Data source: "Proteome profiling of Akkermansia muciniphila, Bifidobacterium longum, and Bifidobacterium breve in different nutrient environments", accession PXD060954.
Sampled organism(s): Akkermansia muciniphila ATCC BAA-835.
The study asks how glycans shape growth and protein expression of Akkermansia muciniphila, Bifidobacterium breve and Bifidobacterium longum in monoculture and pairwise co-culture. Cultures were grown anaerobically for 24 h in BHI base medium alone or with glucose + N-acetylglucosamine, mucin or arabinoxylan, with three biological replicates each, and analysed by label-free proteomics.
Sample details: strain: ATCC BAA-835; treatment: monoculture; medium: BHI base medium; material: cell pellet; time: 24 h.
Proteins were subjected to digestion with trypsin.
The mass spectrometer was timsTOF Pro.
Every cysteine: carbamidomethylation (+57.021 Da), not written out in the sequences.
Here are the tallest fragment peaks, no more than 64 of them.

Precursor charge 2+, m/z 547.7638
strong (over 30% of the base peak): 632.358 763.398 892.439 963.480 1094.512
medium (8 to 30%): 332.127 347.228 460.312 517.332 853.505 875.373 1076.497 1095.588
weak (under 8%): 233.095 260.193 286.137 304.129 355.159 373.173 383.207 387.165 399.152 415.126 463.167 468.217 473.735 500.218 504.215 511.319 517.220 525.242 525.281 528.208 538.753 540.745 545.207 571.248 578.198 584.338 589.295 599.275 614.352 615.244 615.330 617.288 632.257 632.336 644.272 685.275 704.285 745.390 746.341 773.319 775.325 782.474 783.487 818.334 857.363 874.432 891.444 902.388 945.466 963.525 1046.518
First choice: MAEMN(deam)GISLK
Confidence: 99%
Modifications: deamidation on N5; Calculated monoisotopic mass: 1093.5148 Da; Explained intensity: 74%; Bonds covered: 8 of 9; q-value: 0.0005; From protein: Phosphate acetyltransferase (Amuc_1428, B2UKX7); Location: 65-74; Precursor neutral mass: 1093.513 Da; Residues whose order the peaks leave open: L9-K10
Annotation: 260.19 -> y2 | 286.14 -> int(N(deam)GI) | 304.13 -> a3 | 332.13 -> b3 | 347.23 -> y3 | 373.17 -> int(N(deam)GIS) | 460.31 -> y4 | 463.17 -> b4 | 473.74 -> y9-NH3(2+) | 517.33 -> y5 | 538.75 -> prec-H2O(2+) | 578.20 -> b5 | 614.35 -> y6-H2O | 615.33 -> y6-NH3 | 632.36 -> y6 | 745.39 -> y7-H2O | 763.40 -> y7 | 874.43 -> y8-H2O | 892.44 -> y8 | 945.47 -> y9-H2O | 963.48 -> y9 | 1094.51 -> prec